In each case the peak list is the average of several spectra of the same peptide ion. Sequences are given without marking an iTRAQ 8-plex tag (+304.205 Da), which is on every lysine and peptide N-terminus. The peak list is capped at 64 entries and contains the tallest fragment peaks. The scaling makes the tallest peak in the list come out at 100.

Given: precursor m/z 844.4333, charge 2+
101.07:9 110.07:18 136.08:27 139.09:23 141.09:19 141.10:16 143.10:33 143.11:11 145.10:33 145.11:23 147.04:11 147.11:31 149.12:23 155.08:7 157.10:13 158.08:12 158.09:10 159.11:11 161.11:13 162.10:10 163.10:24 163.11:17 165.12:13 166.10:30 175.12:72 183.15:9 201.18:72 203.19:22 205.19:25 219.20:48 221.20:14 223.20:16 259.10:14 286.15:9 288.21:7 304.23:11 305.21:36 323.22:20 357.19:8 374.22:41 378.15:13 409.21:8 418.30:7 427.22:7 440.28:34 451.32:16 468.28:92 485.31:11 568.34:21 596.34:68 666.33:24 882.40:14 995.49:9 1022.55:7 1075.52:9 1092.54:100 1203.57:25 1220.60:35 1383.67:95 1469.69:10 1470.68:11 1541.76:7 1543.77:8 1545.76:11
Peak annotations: {"y9+": 1092.54, "b1+": 468.28, "y1+": 175.12, "b2+": 596.34, "y3+": 374.22, "intact tag": 305.21, "y10+": 1220.60, "a1+": 440.28, "imm Y": 136.08, "y10-NH3+": 1203.57, "y5+": 666.33, "a2+": 568.34, "y7+": 882.40, "y1-NH3+": 158.09, "y8+": 995.49, "y2-NH3+": 286.15, "y9-NH3+": 1075.52, "imm Q": 101.07, "y3-NH3+": 357.19, "b6+": 1022.55, "int PLSE": 427.22}
Candidate sequences: {"YQPLSEYEAQR": "99%"}
PTMs: only the fixed ones | Molecular formula: C68[13C]7H114N19[15N]O24 | Matched intensity: 44% | Species: Escherichia coli

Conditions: The analysed material came from Escherichia coli. The fragments were produced by HCD.